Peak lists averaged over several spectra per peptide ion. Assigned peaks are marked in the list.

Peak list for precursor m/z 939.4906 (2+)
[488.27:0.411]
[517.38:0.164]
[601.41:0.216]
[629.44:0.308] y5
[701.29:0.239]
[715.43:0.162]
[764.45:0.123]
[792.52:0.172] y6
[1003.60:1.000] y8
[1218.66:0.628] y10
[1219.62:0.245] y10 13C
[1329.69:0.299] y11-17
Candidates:
  APSLYQTNPNYIL(+6)YSK: highly likely
Modifications: a heavy SILAC label on L13; Molecular formula: C81[13C]6H130N20O26; Monoisotopic mass: 1876.9666 Da; Order taken from the database: A1-Q6, T7-N8, P9-N10, I12-K16

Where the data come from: Taxon: Escherichia coli. Frag. method: HCD. Fragment masses are of low resolution, good to about 0.5 m/z.